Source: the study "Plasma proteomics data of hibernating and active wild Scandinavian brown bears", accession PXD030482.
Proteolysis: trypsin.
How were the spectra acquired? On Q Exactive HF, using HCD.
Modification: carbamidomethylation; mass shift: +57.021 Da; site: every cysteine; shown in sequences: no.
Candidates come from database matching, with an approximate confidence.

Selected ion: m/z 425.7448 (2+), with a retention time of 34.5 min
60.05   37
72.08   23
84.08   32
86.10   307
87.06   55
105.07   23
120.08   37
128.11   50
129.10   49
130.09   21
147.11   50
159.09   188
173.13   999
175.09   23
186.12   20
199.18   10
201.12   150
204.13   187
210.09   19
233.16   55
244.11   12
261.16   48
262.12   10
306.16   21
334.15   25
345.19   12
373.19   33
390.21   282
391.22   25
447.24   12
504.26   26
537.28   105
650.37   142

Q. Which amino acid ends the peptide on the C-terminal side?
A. The residue is lysine (K).

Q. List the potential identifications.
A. SILFWGK (confidence 0.99)

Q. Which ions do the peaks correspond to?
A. a1 = 60.05, imm(K-17) = 84.08, imm(L/I) = 86.10, imm(F) = 120.08, y1-18 = 129.10, y1-17 = 130.09, y1 = 147.11, imm(W) = 159.09, a2 = 173.13, y2-18 = 186.12, b2 = 201.12, y2 = 204.13, int LF-28 = 233.16, int WG = 244.11, int LF = 261.16, int FW-28 = 306.16, int FW = 334.15, y3-17 = 373.19, y3 = 390.21, int LFW = 447.24, int LFWG = 504.26, y4 = 537.28, y5 = 650.37

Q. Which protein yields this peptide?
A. Alpha-1-antichymotrypsin isoform X1 (SERPINA3, A0A384CNB1, Ursus maritimus), residues 479 to 485.

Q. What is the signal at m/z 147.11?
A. That peak, m/z 147.11, is y1: the last residue (K), charge 1+.

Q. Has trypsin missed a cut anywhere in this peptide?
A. Zero missed sites.